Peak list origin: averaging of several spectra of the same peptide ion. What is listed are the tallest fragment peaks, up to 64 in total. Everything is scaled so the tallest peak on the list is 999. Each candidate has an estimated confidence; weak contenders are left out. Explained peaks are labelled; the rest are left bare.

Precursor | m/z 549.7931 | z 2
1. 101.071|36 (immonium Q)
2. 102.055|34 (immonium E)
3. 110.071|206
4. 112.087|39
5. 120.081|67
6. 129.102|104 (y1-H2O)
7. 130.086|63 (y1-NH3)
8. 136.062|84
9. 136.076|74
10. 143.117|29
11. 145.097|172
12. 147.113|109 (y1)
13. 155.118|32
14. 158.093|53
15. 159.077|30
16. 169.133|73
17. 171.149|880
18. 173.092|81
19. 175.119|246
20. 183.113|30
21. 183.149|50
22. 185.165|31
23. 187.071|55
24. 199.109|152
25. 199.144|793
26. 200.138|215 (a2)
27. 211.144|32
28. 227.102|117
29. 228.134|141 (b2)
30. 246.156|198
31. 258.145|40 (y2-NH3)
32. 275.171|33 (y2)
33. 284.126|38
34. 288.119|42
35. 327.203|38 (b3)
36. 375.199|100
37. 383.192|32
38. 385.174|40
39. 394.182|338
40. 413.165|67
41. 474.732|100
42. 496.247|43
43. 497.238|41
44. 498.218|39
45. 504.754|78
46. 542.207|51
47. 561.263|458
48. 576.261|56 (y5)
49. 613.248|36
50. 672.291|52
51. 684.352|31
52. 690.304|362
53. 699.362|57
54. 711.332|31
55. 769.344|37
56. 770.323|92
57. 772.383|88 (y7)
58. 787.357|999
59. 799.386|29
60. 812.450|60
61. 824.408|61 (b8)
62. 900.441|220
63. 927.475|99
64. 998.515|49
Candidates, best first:
- NLVPVGEDQK 90%
Modifications: none; Molecular formula: C47H79N13O17; Calculated monoisotopic mass: 1097.5717 Da; Explained intensity: 12%; Bond coverage: 5 of 9; Protein match: Tryptophan--tRNA ligase (trpS, P00954); Residues: 142-151; Taxon: Escherichia coli; Residues whose order the peaks leave open: N1-L2, P4-V5, G6-D8
Another precursor seems to contribute: VVLPEGEEAR, charge 2, m/z 549.79; its peaks: 175.12 = y1 | 199.14 = b2 | 246.16 = y2 | 375.20 = y3 | 561.26 = y5 | 690.30 = y6 | 787.36 = y7 | 900.44 = y8

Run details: This one is from Escherichia coli. Ion dissociation was performed by HCD.